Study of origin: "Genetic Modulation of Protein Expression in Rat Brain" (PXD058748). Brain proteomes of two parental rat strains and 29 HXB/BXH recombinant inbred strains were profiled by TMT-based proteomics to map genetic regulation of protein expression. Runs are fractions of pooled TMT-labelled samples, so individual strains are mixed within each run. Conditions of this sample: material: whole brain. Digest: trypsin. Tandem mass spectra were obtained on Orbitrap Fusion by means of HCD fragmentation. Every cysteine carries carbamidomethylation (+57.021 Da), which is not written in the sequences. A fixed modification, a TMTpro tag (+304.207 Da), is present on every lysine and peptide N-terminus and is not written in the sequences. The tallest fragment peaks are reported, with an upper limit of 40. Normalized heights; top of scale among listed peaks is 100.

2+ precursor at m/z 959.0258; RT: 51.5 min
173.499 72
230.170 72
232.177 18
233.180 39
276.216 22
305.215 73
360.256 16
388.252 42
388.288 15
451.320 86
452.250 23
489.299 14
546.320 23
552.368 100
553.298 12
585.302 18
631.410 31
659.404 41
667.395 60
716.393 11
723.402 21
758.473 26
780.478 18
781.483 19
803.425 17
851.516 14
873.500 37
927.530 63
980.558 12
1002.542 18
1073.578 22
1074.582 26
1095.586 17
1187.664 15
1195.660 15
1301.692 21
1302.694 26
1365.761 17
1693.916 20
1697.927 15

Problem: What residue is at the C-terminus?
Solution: Lysine, i.e. K.

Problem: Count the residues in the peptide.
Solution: Peptide length = 12 residues.

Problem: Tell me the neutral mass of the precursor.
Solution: It comes to 1916.037 Da, via (m/z − 1.00728) × 2.

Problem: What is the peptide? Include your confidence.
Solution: M[+15.9949]TGLVDEAIDTK
Reliability: confident, 99%

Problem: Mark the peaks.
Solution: 451.320 -> y1, 552.368 -> y2, 667.395 -> y3, 780.478 -> y4, 851.516 -> y5, 980.558 -> y6, 1095.586 -> y7, 452.250 -> b1, 553.298 -> b2, 723.402 -> b4, 489.299 -> b2-CH4SO, 546.320 -> b3-CH4SO, 659.404 -> b4-CH4SO, 758.473 -> b5-CH4SO, 873.500 -> b6-CH4SO, 1002.542 -> b7-CH4SO, 1073.578 -> b8-CH4SO, 1301.692 -> b10-CH4SO, 305.215 -> cleaved tag, 1074.582 -> b8-CH4SO isotope, 1302.694 -> b10-CH4SO isotope